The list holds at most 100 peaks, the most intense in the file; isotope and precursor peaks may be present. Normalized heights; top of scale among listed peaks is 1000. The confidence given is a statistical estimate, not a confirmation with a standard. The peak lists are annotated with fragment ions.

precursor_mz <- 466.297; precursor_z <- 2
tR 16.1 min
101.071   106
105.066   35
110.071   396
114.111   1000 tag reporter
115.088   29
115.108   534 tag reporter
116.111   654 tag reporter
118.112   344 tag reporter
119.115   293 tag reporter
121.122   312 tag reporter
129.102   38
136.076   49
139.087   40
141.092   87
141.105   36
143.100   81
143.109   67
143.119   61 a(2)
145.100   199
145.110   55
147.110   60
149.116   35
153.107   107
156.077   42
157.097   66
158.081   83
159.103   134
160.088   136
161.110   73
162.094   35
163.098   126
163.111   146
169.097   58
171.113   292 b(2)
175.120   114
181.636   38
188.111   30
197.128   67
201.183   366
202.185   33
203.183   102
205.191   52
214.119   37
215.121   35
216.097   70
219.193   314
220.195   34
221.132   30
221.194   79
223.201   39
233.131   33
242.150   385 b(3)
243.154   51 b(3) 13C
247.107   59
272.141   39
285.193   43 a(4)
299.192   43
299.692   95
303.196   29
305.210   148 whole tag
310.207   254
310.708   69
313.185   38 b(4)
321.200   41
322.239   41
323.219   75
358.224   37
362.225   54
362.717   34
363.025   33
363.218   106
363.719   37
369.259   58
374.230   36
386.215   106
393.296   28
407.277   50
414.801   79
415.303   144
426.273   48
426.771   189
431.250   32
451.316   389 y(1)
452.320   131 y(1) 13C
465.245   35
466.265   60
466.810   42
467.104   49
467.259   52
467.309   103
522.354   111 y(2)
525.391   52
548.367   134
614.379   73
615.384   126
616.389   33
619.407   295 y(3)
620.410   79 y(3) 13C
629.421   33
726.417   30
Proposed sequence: VAAAPAK(+304.21) (probable)
Mods: an iTRAQ 8-plex tag on K7
Elemental formula: C35[13C]7H74N11[15N]O11
Theoretical neutral mass: 930.5805 Da
Share of listed intensity explained: 45%
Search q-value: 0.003
Precursor neutral mass: 930.579 Da
Stretches of unproven order: V1-A2

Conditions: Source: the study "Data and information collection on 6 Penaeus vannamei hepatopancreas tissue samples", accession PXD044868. Sample species: Penaeus vannamei. Conditions of this sample: material: hepatopancreas; treatment: white spot syndrome virus infection; time: 12 h post infection. Digestion of the proteins employed trypsin. MS used: Q Exactive HF.